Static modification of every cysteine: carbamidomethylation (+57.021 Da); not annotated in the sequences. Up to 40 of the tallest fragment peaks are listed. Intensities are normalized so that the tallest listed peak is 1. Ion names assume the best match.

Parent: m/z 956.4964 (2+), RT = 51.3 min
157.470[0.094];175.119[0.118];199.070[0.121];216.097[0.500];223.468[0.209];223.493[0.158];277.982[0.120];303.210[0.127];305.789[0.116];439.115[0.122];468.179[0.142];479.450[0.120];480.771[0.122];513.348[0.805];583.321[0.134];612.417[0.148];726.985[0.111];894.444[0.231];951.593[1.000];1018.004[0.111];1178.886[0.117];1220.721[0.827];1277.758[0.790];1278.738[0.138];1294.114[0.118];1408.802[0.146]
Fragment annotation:
* 303.21 = y2 +RK
* 513.35 = y4 +PL
* 612.42 = y5 +V
* 951.59 = y8 +PLE
* 1220.72 = y11 +PAT
* 1277.76 = y12 +G
* 1408.80 = y13 +M
* 216.10 = b2 +NT
* 199.07 = b2-NH3
Likeliest peptide: NTNSSMGPATPLEVPLRK
Assignment confidence: 90%
Runners-up: none
Molecular formula: C81H138N24O27S; Matched intensity: 66%; Cleavages seen: 8 of 17; Organism: Mus musculus; Precursor neutral mass: 1910.978 Da

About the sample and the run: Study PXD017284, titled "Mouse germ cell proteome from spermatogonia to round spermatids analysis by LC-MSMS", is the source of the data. This sample is of Mus musculus origin. Experimental condition: material: male germ cells; fraction: fraction 4. Proteins were proteolysed with trypsin. Tandem mass spectra were obtained on Q Exactive HF by means of HCD fragmentation.